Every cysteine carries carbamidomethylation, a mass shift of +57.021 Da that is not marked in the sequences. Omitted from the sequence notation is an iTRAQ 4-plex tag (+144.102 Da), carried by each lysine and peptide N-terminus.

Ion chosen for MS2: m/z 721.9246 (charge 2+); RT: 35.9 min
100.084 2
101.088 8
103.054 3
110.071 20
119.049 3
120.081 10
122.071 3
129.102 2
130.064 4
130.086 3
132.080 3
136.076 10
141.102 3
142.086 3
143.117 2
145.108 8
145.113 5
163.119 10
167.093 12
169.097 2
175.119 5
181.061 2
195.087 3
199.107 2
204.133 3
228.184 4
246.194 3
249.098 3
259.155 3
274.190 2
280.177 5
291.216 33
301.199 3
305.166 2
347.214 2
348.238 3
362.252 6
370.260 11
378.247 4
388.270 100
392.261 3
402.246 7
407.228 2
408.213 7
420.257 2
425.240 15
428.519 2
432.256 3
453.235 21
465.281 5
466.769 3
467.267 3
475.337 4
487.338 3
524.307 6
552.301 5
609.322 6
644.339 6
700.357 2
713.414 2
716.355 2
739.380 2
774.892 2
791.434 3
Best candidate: NGHVGISFVPK
Est. probability: 99%
Modifications: only the fixed ones
Theoretical neutral mass: 1441.8285 Da
Mass error: +4.2 ppm
Explained intensity: 59%
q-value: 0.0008
Order not shown by the fragments: G2-H3, I6-F8
Explained peaks: 388.270 y2; 291.216 y1; 453.235 b3; 110.071 H immonium; 425.240 a3; 167.093 int. GH-CO; 370.260 y2-H2O; 120.081 F immonium; 609.322 b5; 524.307 a4; 552.301 b4; 259.155 b1; 791.434 b7-H2O; 195.087 int. GH; 487.338 y3; 713.414 parent-NH3++; 274.190 y1-NH3; 305.166 b5++

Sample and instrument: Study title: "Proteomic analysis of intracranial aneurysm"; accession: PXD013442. The sample was prepared from Homo sapiens. Sample details: material: brain vessel tissue; groups in itraq mix: control and three intracranial aneurysm subgroups (pooled). Protease: trypsin. Mass spectrometer LTQ Orbitrap, fragmentation HCD.